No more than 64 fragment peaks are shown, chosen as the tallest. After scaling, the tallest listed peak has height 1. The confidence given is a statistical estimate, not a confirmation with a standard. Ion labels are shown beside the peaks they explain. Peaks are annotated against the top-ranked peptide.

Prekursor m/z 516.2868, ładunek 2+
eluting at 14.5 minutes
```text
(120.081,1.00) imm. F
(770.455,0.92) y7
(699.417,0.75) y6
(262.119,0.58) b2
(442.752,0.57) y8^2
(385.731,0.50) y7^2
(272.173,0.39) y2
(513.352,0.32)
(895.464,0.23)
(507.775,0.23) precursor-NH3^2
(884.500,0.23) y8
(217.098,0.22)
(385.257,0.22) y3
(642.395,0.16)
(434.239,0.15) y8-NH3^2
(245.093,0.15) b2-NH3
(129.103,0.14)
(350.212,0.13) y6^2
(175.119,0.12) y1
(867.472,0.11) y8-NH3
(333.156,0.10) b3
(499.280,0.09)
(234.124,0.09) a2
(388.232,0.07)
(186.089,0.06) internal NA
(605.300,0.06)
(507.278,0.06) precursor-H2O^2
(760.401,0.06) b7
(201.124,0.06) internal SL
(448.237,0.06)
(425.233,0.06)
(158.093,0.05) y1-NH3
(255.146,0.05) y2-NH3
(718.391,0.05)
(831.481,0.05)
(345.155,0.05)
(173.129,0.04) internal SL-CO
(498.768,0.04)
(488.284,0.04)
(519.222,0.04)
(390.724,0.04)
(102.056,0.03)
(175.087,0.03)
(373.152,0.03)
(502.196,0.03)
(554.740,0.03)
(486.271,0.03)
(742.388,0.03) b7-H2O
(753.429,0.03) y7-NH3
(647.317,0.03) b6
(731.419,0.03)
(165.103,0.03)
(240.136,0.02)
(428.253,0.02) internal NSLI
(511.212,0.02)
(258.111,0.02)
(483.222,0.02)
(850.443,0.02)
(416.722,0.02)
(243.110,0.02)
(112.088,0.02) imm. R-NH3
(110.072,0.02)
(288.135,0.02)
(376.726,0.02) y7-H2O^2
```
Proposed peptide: FNANSLIPR
Probability: 0.75
Neutral mass: 1030.559 Da

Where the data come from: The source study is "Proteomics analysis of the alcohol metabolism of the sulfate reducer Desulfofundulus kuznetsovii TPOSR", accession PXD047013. The origin of the sample is Desulfofundulus sp. TPOSR. Sample details: strain: TPOSR (DSM 110707); genome: GCF_011393055.1; material: cells; treatment: lactate (20 mM) as electron donor; time: mid-exponential phase. Enzymatic digestion was performed using trypsin. Mass spectrometer Orbitrap Exploris 480, fragmentation HCD.